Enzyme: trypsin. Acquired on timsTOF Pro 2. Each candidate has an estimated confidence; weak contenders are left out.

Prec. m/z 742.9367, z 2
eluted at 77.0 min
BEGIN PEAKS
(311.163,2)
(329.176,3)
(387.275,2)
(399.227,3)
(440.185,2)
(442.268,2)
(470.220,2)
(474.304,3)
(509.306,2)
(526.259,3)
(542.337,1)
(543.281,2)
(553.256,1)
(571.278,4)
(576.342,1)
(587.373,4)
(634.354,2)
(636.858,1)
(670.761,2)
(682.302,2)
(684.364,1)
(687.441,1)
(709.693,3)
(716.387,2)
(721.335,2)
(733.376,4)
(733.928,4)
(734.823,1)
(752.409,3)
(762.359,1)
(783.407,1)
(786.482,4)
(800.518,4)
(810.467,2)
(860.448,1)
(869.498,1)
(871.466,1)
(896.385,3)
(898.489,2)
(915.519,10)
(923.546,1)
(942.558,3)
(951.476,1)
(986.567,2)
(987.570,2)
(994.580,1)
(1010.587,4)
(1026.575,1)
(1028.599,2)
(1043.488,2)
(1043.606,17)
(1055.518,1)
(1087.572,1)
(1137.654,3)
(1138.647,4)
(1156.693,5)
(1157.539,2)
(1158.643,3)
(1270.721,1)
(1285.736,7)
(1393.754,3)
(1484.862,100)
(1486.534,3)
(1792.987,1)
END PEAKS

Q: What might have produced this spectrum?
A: AKEIGADLVLQISK, 99%

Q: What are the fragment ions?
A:
mz,ion
687.441,y(6)
800.518,y(7)
1043.606,y(10)
1156.693,y(11)
1285.736,y(12)
442.268,b(4)
1010.587,b(10)
1138.647,b(11)
1026.575,y(10)-NH3
733.928,prec-H2O^2
1484.862,prec
399.227,internal-ADLV

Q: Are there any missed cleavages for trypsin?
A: 1, after K2.

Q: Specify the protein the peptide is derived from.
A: Sorbitol dehydrogenase (SORD, Q00796), residues 213 to 226.